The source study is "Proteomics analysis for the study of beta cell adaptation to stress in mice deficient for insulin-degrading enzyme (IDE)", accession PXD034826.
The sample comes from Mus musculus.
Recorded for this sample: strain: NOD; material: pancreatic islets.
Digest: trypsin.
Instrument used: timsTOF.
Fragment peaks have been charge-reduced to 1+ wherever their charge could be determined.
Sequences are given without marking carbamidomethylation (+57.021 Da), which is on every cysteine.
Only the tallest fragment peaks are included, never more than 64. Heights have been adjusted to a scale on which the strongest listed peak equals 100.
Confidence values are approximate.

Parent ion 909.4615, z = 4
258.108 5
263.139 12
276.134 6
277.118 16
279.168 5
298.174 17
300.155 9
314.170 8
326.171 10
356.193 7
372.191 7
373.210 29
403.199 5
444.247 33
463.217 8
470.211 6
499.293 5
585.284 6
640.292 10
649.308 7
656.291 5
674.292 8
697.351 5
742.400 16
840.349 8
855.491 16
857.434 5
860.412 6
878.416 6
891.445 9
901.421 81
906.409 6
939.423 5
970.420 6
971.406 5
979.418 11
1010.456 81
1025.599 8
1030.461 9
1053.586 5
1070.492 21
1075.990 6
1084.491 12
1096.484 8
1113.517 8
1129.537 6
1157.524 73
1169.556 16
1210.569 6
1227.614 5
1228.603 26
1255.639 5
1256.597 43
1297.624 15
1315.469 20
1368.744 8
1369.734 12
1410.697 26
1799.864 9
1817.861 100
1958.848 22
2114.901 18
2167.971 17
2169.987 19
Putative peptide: NEDASVHGFIVQLPLDSENSINTEAVINAIAPEK (prob. 90%)
PTMs: none
Mass error: +0.2 ppm
Share of listed intensity explained: 23%
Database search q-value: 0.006
From protein: C-1-tetrahydrofolate synthase, cytoplasmic (Mthfd1, Q922D8)
Position in protein: 89-122
Organism: Mus musculus
Observed mass: 3633.817 Da
Cleavage: one end was not made by the enzyme
Stretches of unproven order: N1-I10, P14-I21, N22-E24, A25-V26, N28-A29, P32-K34
Peak annotations: 279.168 -> y5++; 300.155 -> EAV internal; 326.171 -> PLD internal; 373.210 -> y3+; 444.247 -> y4+; 585.284 -> b11++; 649.308 -> b12++; 656.291 -> PLDSEN internal; 697.351 -> b13-NH3++; 742.400 -> y7+; 855.491 -> y8+; 1025.599 -> y10+; 1070.492 -> b10+; 1169.556 -> b11+; 1297.624 -> b12+; 1369.734 -> y13+; 1410.697 -> b13+